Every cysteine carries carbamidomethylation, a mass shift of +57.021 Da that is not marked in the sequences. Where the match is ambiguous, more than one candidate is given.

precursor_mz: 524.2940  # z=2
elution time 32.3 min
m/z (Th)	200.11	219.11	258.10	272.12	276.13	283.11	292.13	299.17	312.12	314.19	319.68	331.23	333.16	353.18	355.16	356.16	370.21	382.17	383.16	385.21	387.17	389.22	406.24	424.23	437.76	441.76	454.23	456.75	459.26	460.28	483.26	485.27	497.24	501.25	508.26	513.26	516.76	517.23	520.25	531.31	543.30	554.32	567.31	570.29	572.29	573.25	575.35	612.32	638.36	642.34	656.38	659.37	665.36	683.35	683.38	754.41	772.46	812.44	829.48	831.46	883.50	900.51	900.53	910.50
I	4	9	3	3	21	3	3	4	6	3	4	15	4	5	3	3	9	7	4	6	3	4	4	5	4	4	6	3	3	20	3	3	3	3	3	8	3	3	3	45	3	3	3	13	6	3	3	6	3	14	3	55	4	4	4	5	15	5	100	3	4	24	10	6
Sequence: FAGLQAEALK, 99%
Precursor mass error: -2.5 ppm; Share of listed intensity explained: 64%; Cleavages seen: 7 of 9; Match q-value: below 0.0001; Protein: Prolyl endopeptidase family (CCNA_03801, A0A0H3CCK4); Position in protein: 106-115; Precursor neutral mass: 1046.573 Da; Order taken from the database: A8-K10
Peak labels: b2 219.11; b3 276.13; internal-GLQ 299.17; y3 331.23; internal-AGLQ 370.21; b4 389.22; y8-H2O^2 406.24; y9-H2O^2 441.76; y4 460.28; y5 531.31; y6-NH3 642.34; y6 659.37; y7 772.46; y8-NH3 812.44; y8 829.48; y9-NH3 883.50; y9 900.51

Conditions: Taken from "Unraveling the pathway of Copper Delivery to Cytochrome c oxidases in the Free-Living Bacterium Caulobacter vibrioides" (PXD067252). Sampled organism(s): Caulobacter vibrioides NA1000. The proteins were cleaved with trypsin. The measurements were made on timsTOF Pro.